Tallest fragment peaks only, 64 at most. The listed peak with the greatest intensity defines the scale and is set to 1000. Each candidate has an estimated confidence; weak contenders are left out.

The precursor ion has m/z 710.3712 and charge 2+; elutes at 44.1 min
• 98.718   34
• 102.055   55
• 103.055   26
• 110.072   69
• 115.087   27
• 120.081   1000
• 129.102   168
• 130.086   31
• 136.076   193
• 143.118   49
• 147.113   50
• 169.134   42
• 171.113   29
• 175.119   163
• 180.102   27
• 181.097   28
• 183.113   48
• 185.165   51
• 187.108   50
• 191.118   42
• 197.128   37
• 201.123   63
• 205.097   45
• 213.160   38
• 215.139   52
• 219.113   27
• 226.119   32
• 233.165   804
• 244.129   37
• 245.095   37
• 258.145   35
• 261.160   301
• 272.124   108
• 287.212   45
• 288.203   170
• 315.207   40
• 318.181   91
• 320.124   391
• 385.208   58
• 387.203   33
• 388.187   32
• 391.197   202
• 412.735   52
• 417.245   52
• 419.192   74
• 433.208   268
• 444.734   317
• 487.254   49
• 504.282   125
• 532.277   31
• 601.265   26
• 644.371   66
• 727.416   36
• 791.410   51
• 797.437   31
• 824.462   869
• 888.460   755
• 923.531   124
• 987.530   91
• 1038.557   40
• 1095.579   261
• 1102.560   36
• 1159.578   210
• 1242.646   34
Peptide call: LFGDVPM(ox)NLELR (very high)
Theoretical neutral mass: 1418.7228 Da
Precursor error: +3.6 ppm
Explained intensity: 80%
Bond coverage: 9 of 11
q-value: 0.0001
Order not fixed by the main ion series: L1-F2, N8-L9
Fragment annotation: y1+ at 175.119 | y2+ at 288.203 | y3+ at 417.245 | y5+ at 644.371 | y6+ at 791.410 | y7+ at 888.460 | y7++ at 444.734 | y8+ at 987.530 | y9+ at 1102.560 | y10+ at 1159.578 | b2+ at 261.160 | b3+ at 318.181 | b4+ at 433.208 | b5+ at 532.277 | y6-H2O++ at 387.203 | y7-CH4SO+ at 824.462 | y7-CH4SO++ at 412.735 | y8-CH4SO+ at 923.531 | y9-CH4SO+ at 1038.557 | y10-CH4SO+ at 1095.579 | y11-CH4SO+ at 1242.646 | a2+ at 233.165 | a5+ at 504.282 | int. VP-CO at 169.134 | int. VP at 197.128 | int. FG at 205.097 | int. PM(ox) at 245.095 | int. GDV at 272.124 | int. FGD at 320.124 | int. FGDV at 419.192 | int. PM(ox)NLE at 601.265 | imm E at 102.055 | imm F at 120.081

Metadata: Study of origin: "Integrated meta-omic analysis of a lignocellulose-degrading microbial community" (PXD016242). Recorded for this sample: organism: SEM1b microbial consortium (Ruminiclostridium thermocellum, Coprothermobacter proteolyticus, Methanothermobacter thermautotrophicus and others); material: cells from culture; medium: spruce cellulose medium; time: 23 h. The enzyme used for digestion was trypsin. The instrument was Q Exactive, and the fragmentation method was HCD.